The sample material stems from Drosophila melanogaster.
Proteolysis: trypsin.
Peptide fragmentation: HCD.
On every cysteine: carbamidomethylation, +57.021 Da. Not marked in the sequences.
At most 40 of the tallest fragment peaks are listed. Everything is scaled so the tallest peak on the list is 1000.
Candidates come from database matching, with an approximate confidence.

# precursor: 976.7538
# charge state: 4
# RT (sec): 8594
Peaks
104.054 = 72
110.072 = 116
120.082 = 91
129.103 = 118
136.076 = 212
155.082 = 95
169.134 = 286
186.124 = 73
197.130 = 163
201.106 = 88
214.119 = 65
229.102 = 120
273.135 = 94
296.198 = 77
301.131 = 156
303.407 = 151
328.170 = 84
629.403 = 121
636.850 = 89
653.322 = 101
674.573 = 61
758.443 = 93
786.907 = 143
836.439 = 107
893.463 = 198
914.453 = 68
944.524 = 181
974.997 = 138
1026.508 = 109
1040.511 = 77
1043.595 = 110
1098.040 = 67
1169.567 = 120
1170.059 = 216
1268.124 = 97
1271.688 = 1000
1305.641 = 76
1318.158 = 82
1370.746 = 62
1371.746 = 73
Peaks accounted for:
- 1271.688: y11+
- 169.134: internal PV-CO
- 1170.059: b21++ isotope
- 136.076: imm. Y
- 893.463: b16++
- 944.524: y8+
- 197.130: internal PV
- 301.131: b2+
- 786.907: b14++
- 974.997: b17++
- 629.403: y6+
- 229.102: internal PM
- 1169.567: b21++
- 129.103: y1-H2O+
- 110.072: imm. H
- 1043.595: y9+
- 836.439: b15++
- 653.322: b11++
- 155.082: internal PG
- 273.135: a2+
- 758.443: y7+
- 120.082: imm. F
- 201.106: internal PM-CO
- 328.170: internal VPM
- 296.198: internal PVV
- 1040.511: b18++
- 1305.641: b11+
- 1371.746: y12+ isotope
- 186.124: internal VN-CO
- 104.054: imm. M
- 914.453: b8+
- 214.119: internal VN
- 1370.746: y12+
Putative peptide: HYADLSARPFFPGLVNYMNSGPVVPMVWEGLNVVK
Chance of being right: 90%
Runners-up: none
Modified residues: none; Chemical formula: C182H271N45O47S2; Precursor error: +5.6 ppm; Share of listed intensity explained: 88%; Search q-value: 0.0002; From protein: Nucleoside diphosphate kinase (awd, P08879); Taxon: Drosophila melanogaster